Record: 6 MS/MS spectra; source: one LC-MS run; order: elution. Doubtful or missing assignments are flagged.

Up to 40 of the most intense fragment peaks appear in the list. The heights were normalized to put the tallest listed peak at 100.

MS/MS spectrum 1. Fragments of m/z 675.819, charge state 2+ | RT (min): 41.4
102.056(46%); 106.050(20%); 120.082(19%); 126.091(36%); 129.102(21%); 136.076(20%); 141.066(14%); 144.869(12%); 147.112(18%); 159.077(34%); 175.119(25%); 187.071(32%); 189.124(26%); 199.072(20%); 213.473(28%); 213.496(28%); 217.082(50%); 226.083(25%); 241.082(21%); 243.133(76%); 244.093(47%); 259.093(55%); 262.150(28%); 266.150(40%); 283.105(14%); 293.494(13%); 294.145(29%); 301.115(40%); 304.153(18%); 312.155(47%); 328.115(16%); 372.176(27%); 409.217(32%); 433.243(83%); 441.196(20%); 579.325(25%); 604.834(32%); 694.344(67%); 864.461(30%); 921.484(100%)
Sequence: GENEGGIDK(+42.01)FSR [confident]
Explained intensity: 45%; Bond coverage: 9 of 11
Assignments: imm E = 102.056, imm F = 120.082, imm K(ac)-NH3 = 126.091, a2 = 159.077, y1 = 175.119, b2 = 187.071, int EGG-H2O = 226.083, int EGG = 244.093, y2 = 262.150, b3-H2O = 283.105, b3 = 301.115, y3 = 409.217, y4 = 579.325, y5 = 694.344, y7 = 864.461, y8 = 921.484

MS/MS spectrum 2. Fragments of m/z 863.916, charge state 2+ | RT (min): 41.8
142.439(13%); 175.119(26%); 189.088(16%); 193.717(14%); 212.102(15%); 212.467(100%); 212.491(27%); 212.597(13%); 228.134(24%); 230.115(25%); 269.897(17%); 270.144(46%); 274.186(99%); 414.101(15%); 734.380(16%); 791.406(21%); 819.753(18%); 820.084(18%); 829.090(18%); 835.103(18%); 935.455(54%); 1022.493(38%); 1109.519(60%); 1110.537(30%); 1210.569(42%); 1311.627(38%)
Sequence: TSVQTTSSGSGPFTDVR [confident]
Explained intensity: 63%; Bond coverage: 10 of 16
Assignments: y1 = 175.119, b2 = 189.088, int QT-H2O = 212.102, int VQ = 228.134, int QT = 230.115, b3-H2O = 270.144, y2 = 274.186, y6 = 734.380, y7 = 791.406, y9 = 935.455, y10 = 1022.493, y11 = 1109.519, y12 = 1210.569, y13 = 1311.627

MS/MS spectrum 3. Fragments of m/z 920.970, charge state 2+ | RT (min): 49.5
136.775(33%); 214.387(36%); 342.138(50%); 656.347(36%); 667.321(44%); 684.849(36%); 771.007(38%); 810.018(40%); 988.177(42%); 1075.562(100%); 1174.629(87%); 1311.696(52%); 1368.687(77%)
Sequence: SNSALGHVNC(+57.02)TIK(+42.01)ELR [probable]
Explained intensity: 72%; Bond coverage: 4 of 15
Assignments: b4-H2O = 342.138, y10 2+ = 656.347, b7 = 667.321, y11 2+ = 684.849, y8 = 1075.562, y9 = 1174.629, y10 = 1311.696, y11 = 1368.687

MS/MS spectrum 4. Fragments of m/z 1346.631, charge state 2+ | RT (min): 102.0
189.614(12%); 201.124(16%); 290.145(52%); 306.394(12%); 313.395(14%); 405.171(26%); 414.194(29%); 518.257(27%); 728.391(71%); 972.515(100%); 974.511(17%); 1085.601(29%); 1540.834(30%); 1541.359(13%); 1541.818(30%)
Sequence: DINAYNC(+57.02)EEPTEK(+42.01)LPFPIIDDR picked at isotope +1 [possible]; DINAYN(+0.98)C(+57.02)EEPTEK(+42.01)LPFPIIDDR [possible]
Either deamidation, or the instrument picked a heavier isotope.
Assignments for the first candidate: a2 = 201.124, y2 = 290.145, y3 = 405.171, b4 = 414.194, y4 = 518.257, y6 = 728.391, y8 = 972.515, y9 = 1085.601

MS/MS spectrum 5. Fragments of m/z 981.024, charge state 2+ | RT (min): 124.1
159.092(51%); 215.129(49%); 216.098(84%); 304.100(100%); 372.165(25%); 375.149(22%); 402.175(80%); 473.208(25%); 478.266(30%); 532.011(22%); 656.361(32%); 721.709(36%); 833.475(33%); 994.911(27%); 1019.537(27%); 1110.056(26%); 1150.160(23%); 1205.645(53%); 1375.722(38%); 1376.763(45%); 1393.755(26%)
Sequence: TNWAIGLSVADLIESMLK [probable]
Explained intensity: 48%; Bond coverage: 7 of 17
Assignments: imm W = 159.092, b2 = 216.098, int NWA = 372.165, b3 = 402.175, b4 = 473.208, y4 = 478.266, y7 = 833.475, y9 = 1019.537, y11 = 1205.645

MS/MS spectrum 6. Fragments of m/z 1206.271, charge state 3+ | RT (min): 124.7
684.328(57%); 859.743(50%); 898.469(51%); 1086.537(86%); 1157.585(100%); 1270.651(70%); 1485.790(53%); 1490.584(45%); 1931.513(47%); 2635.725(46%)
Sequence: DHIIETANMSYTNAWALSITLIATSLTSAYSTR picked at isotope +1 [possible]
Assignments: y6 = 684.328, y8 = 898.469, y10 = 1086.537, y11 = 1157.585, y12 = 1270.651

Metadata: The sample under study is from Homo sapiens. Conditions of this sample: strain: SGBS; material: differentiating adipocytes (cells); treatment: adipogenic differentiation; extract: acetyl-lysine immunoaffinity enriched peptides. Proteolysis was carried out with trypsin. Spectra from Q Exactive HF.